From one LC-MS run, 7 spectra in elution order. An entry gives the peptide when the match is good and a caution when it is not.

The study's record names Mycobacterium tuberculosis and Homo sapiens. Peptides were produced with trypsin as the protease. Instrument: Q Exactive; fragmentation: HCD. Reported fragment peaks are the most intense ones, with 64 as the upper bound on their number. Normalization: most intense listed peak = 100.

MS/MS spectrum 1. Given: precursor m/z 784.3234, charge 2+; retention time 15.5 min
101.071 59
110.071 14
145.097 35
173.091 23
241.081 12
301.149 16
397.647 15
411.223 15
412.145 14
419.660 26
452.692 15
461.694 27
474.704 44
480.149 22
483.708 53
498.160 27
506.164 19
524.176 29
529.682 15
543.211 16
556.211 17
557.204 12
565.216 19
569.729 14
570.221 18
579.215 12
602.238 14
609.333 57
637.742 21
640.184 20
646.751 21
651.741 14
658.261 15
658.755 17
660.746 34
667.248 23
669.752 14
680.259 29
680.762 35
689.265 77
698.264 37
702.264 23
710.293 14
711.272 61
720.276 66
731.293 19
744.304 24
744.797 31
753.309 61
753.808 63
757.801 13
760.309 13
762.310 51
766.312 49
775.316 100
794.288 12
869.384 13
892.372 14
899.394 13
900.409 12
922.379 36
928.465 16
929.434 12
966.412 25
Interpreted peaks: nothing assigned
ID: no reliable match

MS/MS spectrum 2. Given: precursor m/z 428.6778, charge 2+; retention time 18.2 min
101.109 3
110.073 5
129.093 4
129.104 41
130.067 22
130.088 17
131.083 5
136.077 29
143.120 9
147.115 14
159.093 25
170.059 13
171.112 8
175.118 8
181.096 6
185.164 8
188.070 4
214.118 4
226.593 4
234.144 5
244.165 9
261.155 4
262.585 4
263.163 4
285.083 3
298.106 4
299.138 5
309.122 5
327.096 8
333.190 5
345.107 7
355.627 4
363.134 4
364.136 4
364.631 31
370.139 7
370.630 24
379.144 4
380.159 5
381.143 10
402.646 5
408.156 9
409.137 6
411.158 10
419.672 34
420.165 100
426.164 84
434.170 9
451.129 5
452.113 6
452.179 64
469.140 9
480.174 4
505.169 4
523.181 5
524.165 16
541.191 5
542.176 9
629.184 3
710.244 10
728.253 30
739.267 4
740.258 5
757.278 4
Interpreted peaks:
m/z 147.115: y_1 +K
m/z 333.190: y_2 +W
m/z 757.278: y_6
m/z 379.144: y_6²⁺
m/z 171.112: b_2 +VA
m/z 409.137: b_4 +AE[Cation:Ca]
m/z 524.165: b_5 +D
m/z 710.244: b_6 +W
m/z 130.088: y_1-NH3
m/z 739.267: y_6-H2O
m/z 740.258: y_6-NH3
m/z 370.139: y_6-H2O²⁺
m/z 370.630: y_6-NH3²⁺
m/z 143.120: a_2
m/z 381.143: a_4
m/z 419.672: precursor-H2O²⁺
m/z 420.165: precursor-NH3²⁺
m/z 159.093: Imm-W
ID: VAAEDWK, carrying a calcium ion in place of two protons (+37.947 Da) at an undetermined site
Conf.: fairly high

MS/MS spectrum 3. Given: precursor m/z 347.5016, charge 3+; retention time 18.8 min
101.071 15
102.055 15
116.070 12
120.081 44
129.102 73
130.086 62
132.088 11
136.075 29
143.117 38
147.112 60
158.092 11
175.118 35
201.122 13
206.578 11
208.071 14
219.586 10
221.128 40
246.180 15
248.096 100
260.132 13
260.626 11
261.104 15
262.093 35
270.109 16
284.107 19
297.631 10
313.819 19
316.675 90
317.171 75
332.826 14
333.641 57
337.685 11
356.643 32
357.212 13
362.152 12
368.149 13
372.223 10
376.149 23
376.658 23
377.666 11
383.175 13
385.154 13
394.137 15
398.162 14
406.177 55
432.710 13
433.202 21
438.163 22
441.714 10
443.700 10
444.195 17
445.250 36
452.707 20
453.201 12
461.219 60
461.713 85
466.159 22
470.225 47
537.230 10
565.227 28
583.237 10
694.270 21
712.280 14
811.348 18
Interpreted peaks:
m/z 147.112: y_1 +K
m/z 246.180: y_2 +V
m/z 441.714: y_7²⁺
m/z 470.225: y_8²⁺ +G
m/z 313.819: y_8³⁺
m/z 129.102: y_1-H2O
m/z 130.086: y_1-NH3
m/z 357.212: y_3-H2O
m/z 376.658: y_6-NH3²⁺
m/z 432.710: y_7-H2O²⁺
m/z 433.202: y_7-NH3²⁺
m/z 461.219: y_8-H2O²⁺
m/z 461.713: y_8-NH3²⁺
m/z 466.159: internal-GLQE[Cation:Ca]
m/z 101.071: Imm-Q
m/z 102.055: Imm-E
ID: TGLQEVEVK with a calcium ion in place of two protons (+37.947 Da) (unlocalised)
Conf.: fairly high
From protein: Complement C3 (C3, P01024)

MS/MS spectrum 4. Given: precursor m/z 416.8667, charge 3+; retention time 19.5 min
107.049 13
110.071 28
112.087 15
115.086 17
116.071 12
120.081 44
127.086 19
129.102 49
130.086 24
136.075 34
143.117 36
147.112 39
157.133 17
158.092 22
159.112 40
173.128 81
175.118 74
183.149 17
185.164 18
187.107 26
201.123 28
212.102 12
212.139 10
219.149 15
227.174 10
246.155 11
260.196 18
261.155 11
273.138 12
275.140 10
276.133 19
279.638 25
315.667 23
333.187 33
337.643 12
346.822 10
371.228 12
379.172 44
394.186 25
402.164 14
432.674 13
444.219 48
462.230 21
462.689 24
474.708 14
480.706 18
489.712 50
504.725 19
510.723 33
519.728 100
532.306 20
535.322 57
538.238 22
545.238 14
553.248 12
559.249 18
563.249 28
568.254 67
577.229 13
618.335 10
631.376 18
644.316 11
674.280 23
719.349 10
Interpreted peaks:
m/z 175.118: y_1 +R
m/z 246.155: y_2 +A
m/z 333.187: y_3 +S
m/z 462.230: y_4 +E
m/z 519.728: y_9²⁺
m/z 346.822: y_9³⁺
m/z 568.254: y_10²⁺ +P
m/z 379.172: y_10³⁺
m/z 158.092: y_1-NH3
m/z 444.219: y_4-H2O
m/z 462.689: y_8-NH3²⁺
m/z 510.723: y_9-H2O²⁺
m/z 559.249: y_10-H2O²⁺
m/z 183.149: a_2
m/z 577.229: internal-PNVVE[Cation:Ca]
m/z 674.280: internal-PPNVVE[Cation:Ca]
m/z 112.087: Imm-R-NH3
ID: LPPNVVEESAR with a calcium ion in place of two protons (+37.947 Da) (unlocalised)
Conf.: fairly high

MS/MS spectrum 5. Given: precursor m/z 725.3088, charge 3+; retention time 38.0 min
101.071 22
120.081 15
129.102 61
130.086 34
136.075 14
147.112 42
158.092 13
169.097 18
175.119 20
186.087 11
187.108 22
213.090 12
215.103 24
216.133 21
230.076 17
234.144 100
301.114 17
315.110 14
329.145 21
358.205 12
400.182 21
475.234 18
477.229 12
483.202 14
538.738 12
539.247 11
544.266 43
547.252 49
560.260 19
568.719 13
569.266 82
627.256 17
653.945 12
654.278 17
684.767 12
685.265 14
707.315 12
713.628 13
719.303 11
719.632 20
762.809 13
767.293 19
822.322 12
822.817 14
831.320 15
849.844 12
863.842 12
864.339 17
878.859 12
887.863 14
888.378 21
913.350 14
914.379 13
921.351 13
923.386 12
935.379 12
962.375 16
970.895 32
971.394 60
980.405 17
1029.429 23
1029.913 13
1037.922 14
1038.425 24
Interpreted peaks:
m/z 147.112: y_1 +K
m/z 234.144: y_2 +S
m/z 477.229: y_4 +QD
m/z 707.315: y_6 +TE
m/z 767.293: y_14²⁺
m/z 831.320: y_15²⁺ +Q
m/z 887.863: y_16²⁺ +L
m/z 923.386: y_17²⁺ +A
m/z 980.405: y_18²⁺ +N
m/z 653.945: y_18³⁺
m/z 1037.922: y_19²⁺ +D
m/z 215.103: b_2 +VD
m/z 329.145: b_3 +N
m/z 400.182: b_4 +A
m/z 129.102: y_1-H2O
m/z 130.086: y_1-NH3
m/z 216.133: y_2-H2O
m/z 822.322: y_15-H2O²⁺
m/z 822.817: y_15-NH3²⁺
m/z 878.859: y_16-H2O²⁺
m/z 914.379: y_17-H2O²⁺
m/z 971.394: y_18-H2O²⁺
m/z 1029.429: y_19-NH3²⁺
m/z 187.108: a_2
m/z 719.303: precursor-H2O³⁺
m/z 719.632: precursor-NH3³⁺
m/z 158.092: internal-NA-CO
m/z 186.087: internal-NA
m/z 230.076: internal-DN
m/z 301.114: internal-DNA
m/z 101.071: Imm-Q
m/z 654.278: y_18³⁺+i
m/z 1038.425: y_19²⁺+i
ID: VDNALQSGNSQESVTEQDSK, carrying a calcium ion in place of two protons (+37.947 Da) at an undetermined site
Conf.: fairly high

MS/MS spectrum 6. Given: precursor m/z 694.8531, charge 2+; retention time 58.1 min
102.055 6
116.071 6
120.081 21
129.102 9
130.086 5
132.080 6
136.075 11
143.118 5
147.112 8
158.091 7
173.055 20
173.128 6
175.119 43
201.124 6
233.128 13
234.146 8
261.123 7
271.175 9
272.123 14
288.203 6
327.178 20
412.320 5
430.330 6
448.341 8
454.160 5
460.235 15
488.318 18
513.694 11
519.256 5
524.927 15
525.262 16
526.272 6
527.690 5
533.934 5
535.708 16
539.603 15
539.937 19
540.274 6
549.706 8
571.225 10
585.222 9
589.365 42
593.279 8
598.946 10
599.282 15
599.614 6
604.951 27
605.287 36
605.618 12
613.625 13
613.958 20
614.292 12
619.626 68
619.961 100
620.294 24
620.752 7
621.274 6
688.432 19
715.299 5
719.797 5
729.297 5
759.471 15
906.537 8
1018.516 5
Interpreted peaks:
m/z 147.112: y_1 +K
m/z 1018.516: y_9
m/z 173.055: b_1 +[Carbamyl]-E
m/z 272.123: b_2 +V
m/z 129.102: y_1-H2O
m/z 130.086: y_1-NH3
m/z 102.055: Imm-E
ID: [Carbamyl]-EVVADSVWVDVK
Conf.: very low

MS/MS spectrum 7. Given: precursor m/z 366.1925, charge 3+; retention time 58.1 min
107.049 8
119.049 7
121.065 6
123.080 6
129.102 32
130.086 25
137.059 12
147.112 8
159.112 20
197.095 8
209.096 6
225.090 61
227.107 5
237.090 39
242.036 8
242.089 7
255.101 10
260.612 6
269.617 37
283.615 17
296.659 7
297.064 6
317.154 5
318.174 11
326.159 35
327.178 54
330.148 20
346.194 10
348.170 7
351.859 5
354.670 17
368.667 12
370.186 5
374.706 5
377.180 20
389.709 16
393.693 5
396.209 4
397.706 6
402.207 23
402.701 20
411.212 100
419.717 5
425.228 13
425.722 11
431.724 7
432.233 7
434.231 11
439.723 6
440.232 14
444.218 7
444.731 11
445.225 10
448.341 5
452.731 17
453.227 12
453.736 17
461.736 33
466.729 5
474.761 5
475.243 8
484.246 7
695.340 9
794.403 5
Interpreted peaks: nothing assigned
ID: unassigned